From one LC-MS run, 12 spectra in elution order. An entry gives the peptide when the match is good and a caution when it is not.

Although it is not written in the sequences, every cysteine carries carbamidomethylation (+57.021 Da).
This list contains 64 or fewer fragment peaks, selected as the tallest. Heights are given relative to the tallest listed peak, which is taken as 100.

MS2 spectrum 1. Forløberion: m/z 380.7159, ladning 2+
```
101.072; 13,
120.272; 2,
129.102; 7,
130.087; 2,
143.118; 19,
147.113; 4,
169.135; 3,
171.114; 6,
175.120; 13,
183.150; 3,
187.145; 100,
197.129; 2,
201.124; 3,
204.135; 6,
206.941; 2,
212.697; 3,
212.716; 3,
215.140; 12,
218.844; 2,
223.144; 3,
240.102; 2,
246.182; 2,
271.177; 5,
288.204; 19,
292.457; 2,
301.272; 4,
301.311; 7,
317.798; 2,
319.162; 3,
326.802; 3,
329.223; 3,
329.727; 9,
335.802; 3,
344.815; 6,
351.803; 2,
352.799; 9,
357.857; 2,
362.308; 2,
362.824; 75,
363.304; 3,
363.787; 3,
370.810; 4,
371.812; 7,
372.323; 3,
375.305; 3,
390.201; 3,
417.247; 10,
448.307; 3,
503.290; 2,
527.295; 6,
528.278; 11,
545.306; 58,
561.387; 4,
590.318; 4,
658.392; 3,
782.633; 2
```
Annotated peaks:
m/z 147.113: y1
m/z 204.135: y2
m/z 319.162: y3
m/z 390.201: y4
m/z 503.290: y5
m/z 590.318: y6
m/z 171.114: b2
m/z 129.102: y1-H2O
m/z 130.087: y1-NH3
m/z 143.118: a2
Hits:
- GLSLADGK (confidence 90%)

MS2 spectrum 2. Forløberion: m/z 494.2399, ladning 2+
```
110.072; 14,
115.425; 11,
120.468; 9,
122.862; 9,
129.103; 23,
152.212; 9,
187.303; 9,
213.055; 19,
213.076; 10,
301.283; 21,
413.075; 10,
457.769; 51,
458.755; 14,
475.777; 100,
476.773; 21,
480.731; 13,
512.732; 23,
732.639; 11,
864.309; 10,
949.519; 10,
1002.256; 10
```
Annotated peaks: no assignments
Hits: unidentified

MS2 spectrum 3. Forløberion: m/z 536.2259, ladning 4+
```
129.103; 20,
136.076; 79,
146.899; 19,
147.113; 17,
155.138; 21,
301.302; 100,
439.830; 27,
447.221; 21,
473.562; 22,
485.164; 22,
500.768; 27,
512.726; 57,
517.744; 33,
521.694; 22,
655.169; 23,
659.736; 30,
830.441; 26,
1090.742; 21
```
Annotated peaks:
m/z 147.113: y1
m/z 447.221: y4
m/z 485.164: b8++
m/z 659.736: b11++
m/z 129.103: y1-H2O
m/z 136.076: imm. Y
Hits:
- TGSHHCECYEGYTLNADK (confidence 60%)

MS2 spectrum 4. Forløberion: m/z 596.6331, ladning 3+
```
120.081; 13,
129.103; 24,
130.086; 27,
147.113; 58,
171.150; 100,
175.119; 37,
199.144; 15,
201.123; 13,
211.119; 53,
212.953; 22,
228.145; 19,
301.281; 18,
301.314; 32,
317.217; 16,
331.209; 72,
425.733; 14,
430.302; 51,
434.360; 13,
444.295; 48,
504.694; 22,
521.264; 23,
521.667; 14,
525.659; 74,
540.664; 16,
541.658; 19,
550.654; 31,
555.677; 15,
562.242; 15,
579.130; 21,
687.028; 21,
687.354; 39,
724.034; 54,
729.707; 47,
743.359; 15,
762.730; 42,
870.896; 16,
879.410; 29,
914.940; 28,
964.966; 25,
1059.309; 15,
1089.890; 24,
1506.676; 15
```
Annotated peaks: no assignments
Hits: no confident match

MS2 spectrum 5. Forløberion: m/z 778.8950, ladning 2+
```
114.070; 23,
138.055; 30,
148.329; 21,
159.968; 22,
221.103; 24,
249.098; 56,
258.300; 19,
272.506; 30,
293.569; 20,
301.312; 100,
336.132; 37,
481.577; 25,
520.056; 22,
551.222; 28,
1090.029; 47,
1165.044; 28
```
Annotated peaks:
m/z 249.098: b2
m/z 336.132: b3
m/z 551.222: b5
m/z 221.103: a2
Hits:
- [-17.0265]-QHSSQEQTFQLLK (confidence 90%)

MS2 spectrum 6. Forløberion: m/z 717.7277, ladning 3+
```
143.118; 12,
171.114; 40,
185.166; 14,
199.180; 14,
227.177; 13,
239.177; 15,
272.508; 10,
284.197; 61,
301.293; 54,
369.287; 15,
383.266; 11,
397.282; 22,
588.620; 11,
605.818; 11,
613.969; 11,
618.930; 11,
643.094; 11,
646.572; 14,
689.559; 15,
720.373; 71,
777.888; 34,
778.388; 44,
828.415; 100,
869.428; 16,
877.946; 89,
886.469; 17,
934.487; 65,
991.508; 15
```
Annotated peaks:
m/z 886.469: y8
m/z 720.373: y13++
m/z 777.888: y14++
m/z 828.415: y15++
m/z 877.946: y16++
m/z 934.487: y17++
m/z 171.114: b2
m/z 284.197: b3
m/z 397.282: b4
m/z 869.428: y16-NH3++
m/z 143.118: a2
m/z 369.287: a4
m/z 199.180: internal II-CO
m/z 227.177: internal II
m/z 778.388: y14++ 13C
Hits:
- VAIIVTDGRPQDQVNEVAAR (confidence 90%)

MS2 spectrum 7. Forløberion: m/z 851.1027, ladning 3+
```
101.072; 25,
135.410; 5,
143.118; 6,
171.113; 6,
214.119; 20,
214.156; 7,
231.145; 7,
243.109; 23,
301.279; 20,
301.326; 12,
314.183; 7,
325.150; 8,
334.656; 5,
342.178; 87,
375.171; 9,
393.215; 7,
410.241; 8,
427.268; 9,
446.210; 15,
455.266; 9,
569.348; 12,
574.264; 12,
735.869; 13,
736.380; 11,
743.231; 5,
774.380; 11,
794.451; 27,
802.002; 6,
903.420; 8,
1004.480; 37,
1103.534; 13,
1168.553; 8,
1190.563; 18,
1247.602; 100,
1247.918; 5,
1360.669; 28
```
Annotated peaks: no assignments
Hits: unassigned

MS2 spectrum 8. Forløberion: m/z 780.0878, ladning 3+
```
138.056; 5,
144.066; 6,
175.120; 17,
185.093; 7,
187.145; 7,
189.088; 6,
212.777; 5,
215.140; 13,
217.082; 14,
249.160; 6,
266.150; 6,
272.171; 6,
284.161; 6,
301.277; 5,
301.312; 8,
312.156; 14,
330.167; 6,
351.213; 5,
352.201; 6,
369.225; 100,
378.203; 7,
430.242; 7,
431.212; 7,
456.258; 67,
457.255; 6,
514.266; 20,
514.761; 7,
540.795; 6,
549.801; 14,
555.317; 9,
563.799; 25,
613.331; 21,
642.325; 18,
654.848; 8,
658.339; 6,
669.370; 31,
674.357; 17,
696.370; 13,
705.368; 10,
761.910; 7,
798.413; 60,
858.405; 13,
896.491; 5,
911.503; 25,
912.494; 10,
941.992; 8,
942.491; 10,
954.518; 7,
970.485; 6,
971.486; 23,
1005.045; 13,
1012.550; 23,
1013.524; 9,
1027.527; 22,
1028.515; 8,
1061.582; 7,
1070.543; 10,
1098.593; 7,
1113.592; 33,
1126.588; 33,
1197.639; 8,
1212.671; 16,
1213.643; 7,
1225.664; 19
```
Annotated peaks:
m/z 175.120: y1
m/z 272.171: y2
m/z 369.225: y3
m/z 456.258: y4
m/z 555.317: y5
m/z 669.370: y6
m/z 798.413: y7
m/z 911.503: y8
m/z 1012.550: y9
m/z 1113.592: y10
m/z 1212.671: y11
m/z 954.518: y18++
m/z 1005.045: y19++
m/z 1061.582: y20++
m/z 217.082: b2
m/z 330.167: b3
m/z 431.212: b4
m/z 674.357: b6
m/z 970.485: b9
m/z 1027.527: b10
m/z 514.266: b10++
m/z 1126.588: b11
m/z 563.799: b11++
m/z 1225.664: b12
m/z 613.331: b12++
m/z 941.992: b18++
m/z 351.213: y3-H2O
m/z 352.201: y3-NH3
m/z 312.156: b3-H2O
m/z 654.848: b13-H2O++
m/z 705.368: b14-H2O++
m/z 761.910: b15-H2O++
m/z 189.088: a2
m/z 1098.593: a11
m/z 185.093: internal SP
m/z 187.145: internal TL-CO
m/z 215.140: internal TL
m/z 266.150: internal VSP-H2O
m/z 284.161: internal VSP
m/z 942.491: b18++ 13C
Hits:
- DTLTSRPAQGVVTTLENVSPPR (confidence 99%)
Likely co-fragmented peptide: LYTLVLTDPDAPSR [z=2] - b3 378.203, y4 430.242, y6 642.325, y9 971.486, y10 1070.543

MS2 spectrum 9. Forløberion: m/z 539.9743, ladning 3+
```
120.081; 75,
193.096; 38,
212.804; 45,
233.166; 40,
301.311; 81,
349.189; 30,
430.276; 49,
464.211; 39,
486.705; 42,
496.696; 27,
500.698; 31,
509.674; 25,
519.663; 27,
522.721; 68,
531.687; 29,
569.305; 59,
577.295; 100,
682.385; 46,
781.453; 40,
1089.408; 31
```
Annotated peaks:
m/z 349.189: y3
m/z 464.211: y4
m/z 577.295: y5
m/z 569.305: b5
m/z 682.385: b6
m/z 781.453: b7
m/z 120.081: imm. F
Hits:
- SRPLDLVFIIDSSR (confidence 90%)

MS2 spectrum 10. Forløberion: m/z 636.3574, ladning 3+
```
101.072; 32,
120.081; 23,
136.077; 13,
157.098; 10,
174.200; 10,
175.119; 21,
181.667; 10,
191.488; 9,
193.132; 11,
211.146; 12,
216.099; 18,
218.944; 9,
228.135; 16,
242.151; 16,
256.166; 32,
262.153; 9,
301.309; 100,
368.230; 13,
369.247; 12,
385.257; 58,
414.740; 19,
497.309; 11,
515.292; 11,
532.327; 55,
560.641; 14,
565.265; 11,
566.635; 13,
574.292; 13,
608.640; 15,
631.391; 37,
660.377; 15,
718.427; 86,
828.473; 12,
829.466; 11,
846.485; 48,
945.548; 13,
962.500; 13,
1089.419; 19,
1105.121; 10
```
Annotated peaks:
m/z 175.119: y1
m/z 385.257: y3
m/z 193.132: y3++
m/z 532.327: y4
m/z 631.391: y5
m/z 718.427: y6
m/z 846.485: y7
m/z 945.548: y8
m/z 157.098: b2
m/z 256.166: b3
m/z 369.247: b4
m/z 497.309: b5
m/z 660.377: b6
m/z 962.500: b9
m/z 368.230: y3-NH3
m/z 515.292: y4-NH3
m/z 828.473: y7-H2O
m/z 829.466: y7-NH3
m/z 414.740: y7-H2O++
m/z 211.146: internal PL
m/z 216.099: internal SQ
m/z 228.135: internal QV
m/z 242.151: internal IQ
m/z 101.072: imm. Q
m/z 120.081: imm. F
m/z 136.077: imm. Y
Hits:
- VGVIQYSSQVQSVFPLR (confidence 99%)

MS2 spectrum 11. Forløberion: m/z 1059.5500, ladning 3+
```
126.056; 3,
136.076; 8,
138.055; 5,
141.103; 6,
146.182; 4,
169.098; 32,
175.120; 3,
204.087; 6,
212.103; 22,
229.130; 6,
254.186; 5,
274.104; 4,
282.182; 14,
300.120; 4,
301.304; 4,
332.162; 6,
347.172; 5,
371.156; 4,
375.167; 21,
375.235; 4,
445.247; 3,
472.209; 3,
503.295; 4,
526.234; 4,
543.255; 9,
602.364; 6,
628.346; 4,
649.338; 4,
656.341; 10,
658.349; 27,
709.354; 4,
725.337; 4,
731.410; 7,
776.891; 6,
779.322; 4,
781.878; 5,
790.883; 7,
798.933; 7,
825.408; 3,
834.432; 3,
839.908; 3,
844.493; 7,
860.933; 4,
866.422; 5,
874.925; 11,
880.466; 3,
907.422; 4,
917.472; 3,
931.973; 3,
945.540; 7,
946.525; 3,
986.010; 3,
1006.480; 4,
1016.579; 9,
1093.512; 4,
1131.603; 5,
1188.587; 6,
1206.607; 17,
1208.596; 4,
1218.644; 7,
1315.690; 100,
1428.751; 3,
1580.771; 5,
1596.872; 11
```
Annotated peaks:
m/z 175.120: y1
m/z 375.235: y3
m/z 503.295: y4
m/z 602.364: y5
m/z 731.410: y6
m/z 844.493: y7
m/z 945.540: y8
m/z 1016.579: y9
m/z 1131.603: y10
m/z 1218.644: y11
m/z 1315.690: y12
m/z 658.349: y12++
m/z 1596.872: y15
m/z 798.933: y15++
m/z 880.466: y16++
m/z 986.010: y18++
m/z 649.338: y12-H2O++
m/z 1188.587: b11-NH3
m/z 781.878: b14-NH3++
m/z 141.103: internal PA-CO
m/z 169.098: internal PA
m/z 212.103: internal PN
m/z 274.104: internal SDA
m/z 282.182: internal PAI
m/z 300.120: internal PSD
m/z 332.162: internal YPA
m/z 371.156: internal PSDA
m/z 375.167: internal PNY
m/z 445.247: internal YPAI
m/z 472.209: internal PSDAT
m/z 543.255: internal PNYPA
m/z 656.341: internal PNYPAI
m/z 136.076: imm. Y
Hits:
- VNSAYQDKVSLPNYPAIPSDATLEVQSLR with an M+1 precursor (confidence 90%)

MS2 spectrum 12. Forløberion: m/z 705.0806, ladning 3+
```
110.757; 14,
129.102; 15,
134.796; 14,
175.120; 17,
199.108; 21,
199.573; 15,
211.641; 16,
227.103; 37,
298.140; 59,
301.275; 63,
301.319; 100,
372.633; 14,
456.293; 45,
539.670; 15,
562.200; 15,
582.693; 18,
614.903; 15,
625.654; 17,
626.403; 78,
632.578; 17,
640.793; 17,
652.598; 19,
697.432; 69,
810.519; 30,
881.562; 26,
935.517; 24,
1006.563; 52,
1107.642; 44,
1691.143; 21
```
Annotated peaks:
m/z 175.120: y1
m/z 456.293: y4
m/z 626.403: y6
m/z 697.432: y7
m/z 810.519: y8
m/z 881.562: y9
m/z 1107.642: y11
m/z 935.517: b9
m/z 1006.563: b10
m/z 199.108: internal PE-CO
m/z 227.103: internal PE
m/z 298.140: internal APE
Hits:
- LSHNALSVLAPEALAGLPALR (confidence 90%)

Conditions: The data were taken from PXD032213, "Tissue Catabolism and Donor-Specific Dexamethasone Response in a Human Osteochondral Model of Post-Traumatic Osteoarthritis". Source species: Homo sapiens. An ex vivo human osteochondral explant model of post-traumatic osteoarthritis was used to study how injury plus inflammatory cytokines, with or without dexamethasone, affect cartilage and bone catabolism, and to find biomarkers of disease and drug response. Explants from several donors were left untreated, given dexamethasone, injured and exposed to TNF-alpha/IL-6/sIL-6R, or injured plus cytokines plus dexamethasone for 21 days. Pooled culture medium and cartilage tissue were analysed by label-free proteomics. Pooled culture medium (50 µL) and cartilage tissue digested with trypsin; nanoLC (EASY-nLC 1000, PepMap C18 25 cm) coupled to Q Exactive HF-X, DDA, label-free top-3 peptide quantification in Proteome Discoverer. Sample conditions: material: articular cartilage; clinical group: normal (Collins grade 0-1); treatment: no treatment; time: 21 days culture; medium: low-glucose phenol red-free DMEM. Enzyme: trypsin. Mass spectrometer Q Exactive HF-X, fragmentation HCD.